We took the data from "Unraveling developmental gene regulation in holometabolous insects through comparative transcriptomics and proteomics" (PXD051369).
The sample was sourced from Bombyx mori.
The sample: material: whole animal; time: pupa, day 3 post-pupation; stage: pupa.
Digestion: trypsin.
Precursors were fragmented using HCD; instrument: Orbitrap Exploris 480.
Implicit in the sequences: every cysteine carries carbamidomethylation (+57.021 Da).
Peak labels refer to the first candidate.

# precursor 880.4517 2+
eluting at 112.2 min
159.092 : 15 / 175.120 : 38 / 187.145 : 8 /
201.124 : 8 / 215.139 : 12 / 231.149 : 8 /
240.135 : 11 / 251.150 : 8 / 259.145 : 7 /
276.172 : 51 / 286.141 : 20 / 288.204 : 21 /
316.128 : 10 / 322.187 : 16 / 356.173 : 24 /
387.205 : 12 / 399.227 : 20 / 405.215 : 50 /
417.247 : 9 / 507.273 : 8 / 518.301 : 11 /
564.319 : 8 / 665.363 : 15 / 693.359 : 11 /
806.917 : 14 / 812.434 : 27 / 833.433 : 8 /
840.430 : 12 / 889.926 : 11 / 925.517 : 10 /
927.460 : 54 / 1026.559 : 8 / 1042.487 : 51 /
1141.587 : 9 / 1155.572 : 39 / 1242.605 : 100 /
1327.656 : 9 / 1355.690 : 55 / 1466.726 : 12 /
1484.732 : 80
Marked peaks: y1 = 175.120; y2 = 288.204; y3 = 417.247; y5 = 693.359; y6 = 840.430; y7 = 927.460; y8 = 1042.487; y9 = 1155.572; y10 = 1242.605; y11 = 1355.690; y12 = 1484.732; y13++ = 806.917; b2 = 276.172; b3 = 405.215; b4 = 518.301; y12-H2O = 1466.726; b2-NH3 = 259.145; b3-H2O = 387.205; LS internal = 201.124
Sequence: FKELSLDSFFEELR 99%
Monoisotopic mass: 1758.8829 Da
Mass error: +3.4 ppm
Explained intensity: 71%
Backbone bonds with an ion: 12 of 13
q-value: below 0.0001
Measured neutral mass: 1758.889 Da
Residues whose order the peaks leave open: F10-E11